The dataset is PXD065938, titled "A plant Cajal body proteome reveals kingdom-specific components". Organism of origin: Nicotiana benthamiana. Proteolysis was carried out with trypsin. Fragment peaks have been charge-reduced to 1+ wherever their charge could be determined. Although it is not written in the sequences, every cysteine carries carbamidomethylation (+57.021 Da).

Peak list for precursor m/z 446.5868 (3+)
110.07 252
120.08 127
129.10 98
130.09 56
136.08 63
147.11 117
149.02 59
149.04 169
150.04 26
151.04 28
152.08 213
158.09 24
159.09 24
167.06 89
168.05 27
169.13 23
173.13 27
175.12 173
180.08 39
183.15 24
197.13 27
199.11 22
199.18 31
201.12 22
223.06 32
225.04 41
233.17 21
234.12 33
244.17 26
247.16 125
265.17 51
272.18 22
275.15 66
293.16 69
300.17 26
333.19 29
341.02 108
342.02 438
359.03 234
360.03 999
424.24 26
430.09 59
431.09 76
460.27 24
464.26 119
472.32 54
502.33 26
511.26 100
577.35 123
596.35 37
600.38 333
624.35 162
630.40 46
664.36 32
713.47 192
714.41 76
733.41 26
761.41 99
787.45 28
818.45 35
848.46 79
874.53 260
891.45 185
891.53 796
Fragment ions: 175.12 y1+, 464.26 y4+, 577.35 y5+, 714.41 y6+, 511.26 b4+, 624.35 b5+, 761.41 b6+, 158.09 y1-NH3+, 596.35 a5+, 733.41 a6+, 110.07 immonium H, 120.08 immonium F
Best match: RQPEIHLFAAR
Est. probability: 99%
Modified residues: none; Molecular formula: C60H96N20O15; Calculated monoisotopic mass: 1336.7364 Da; Mass error: +1.6 ppm; Bonds covered: 5 of 10; Measured neutral mass: 1336.739 Da; Residues whose order the peaks leave open: R1-E4, F8-A10